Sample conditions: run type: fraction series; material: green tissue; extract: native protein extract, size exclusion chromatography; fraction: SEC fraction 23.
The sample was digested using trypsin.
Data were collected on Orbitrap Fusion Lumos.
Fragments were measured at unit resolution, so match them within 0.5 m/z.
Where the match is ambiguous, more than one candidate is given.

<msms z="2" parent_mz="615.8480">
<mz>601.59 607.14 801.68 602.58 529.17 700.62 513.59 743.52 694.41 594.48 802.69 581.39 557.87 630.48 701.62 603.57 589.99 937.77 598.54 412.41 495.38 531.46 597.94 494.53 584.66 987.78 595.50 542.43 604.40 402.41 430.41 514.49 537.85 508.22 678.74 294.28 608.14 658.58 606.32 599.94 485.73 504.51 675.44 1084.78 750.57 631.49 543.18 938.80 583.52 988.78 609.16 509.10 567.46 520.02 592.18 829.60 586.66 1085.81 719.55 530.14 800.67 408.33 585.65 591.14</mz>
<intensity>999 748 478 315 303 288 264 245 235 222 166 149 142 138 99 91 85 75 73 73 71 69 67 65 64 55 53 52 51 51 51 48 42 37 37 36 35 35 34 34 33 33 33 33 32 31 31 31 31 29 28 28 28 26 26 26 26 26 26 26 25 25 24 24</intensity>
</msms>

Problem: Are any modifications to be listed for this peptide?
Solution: None to report.

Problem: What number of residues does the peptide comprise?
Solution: The peptide is 11 residues long.

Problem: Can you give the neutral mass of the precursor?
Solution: 1229.681 Da, where the mass equals 2 times (m/z − 1.00728).

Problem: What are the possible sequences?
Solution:
#1 VGSWTVPPIFK | 99%

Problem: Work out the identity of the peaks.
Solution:
294.28	y_2
402.41	a_4
412.41	b_4-H2O
430.41	b_4
504.51	y_4
529.17	y_9-H2O^2+
531.46	b_5
583.52	y_5-H2O
601.59	y_5
602.58	y_5 iso1
607.14	prec-H2O^2+
630.48	b_6
631.49	b_6 iso1
700.62	y_6
701.62	y_6 iso1
801.68	y_7
802.69	y_7 iso1
937.77	b_9
938.80	b_9 iso1
987.78	y_8
988.78	y_8 iso1
1084.78	b_10
1085.81	b_10 iso1

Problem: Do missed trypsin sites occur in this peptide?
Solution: Zero.